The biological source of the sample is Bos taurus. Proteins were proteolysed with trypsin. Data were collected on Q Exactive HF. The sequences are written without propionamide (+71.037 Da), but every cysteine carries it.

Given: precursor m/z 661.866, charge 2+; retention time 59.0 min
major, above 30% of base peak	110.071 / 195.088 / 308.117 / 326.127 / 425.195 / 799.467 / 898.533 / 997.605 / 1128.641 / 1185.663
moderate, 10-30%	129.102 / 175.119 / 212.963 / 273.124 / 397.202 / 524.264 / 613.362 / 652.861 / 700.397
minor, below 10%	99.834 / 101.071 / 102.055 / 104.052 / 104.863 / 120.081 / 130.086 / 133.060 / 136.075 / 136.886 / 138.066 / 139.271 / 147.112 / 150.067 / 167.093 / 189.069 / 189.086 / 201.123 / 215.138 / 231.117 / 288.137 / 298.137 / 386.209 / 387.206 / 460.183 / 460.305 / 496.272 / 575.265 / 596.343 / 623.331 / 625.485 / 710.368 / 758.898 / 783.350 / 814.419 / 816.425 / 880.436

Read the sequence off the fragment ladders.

Given a precursor m/z of 661.866 and a charge of 2+, the neutral mass equals 1321.717 Da.

Reading the y ions from the C-terminus, with water plus a proton (19.018) as the start:
y1 175.119: +156.101 = R
y? 613.362: +438.243 = residues not identified by this step
y? 700.397: +87.035 = S
y? 799.467: +99.070 = V
y? 898.533: +99.066 = V
y? 997.605: +99.072 = V
y? 1128.641: +131.036 = M
y? 1185.663: +57.022 = G
Going from the last y ion to the whole peptide (MH+): 137.06 = H

With a proton (1.007) as the starting point, the b ladder from the N-terminus reads:
b2 195.088: +194.081 = a gap that could be G + H
b3 326.127: +131.039 = M
b4 425.195: +99.068 = V
b5 524.264: +99.069 = V
b6 623.331: +99.067 = V
b7 710.368: +87.037 = S

Sequence with mass gaps: HGMVVVS[438.243]R.

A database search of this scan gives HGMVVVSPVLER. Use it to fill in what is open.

- PVLE: calculated 438.248, observed 438.243
Whole peptide: calculated 1321.718 Da, measured 1321.717.

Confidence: 0.99
Matched peaks: 110.071 = immonium H, 195.088 = b2, 898.533 = y8, 1185.663 = y11, 425.195 = b4, 997.605 = y9, 326.127 = b3, 799.467 = y7, 1128.641 = y10, 308.117 = b3-H2O, 700.397 = y6, 652.861 = prec-H2O^2, 524.264 = b5, 175.119 = y1, 613.362 = y5, 397.202 = a4, 102.055 = immonium E, 623.331 = b6, 167.093 = a2, 496.272 = a5, 710.368 = b7, 387.206 = GMVV internal, 596.343 = y5-NH3, 288.137 = GMV internal, 231.117 = MV internal, 104.052 = immonium M, 189.069 = GM internal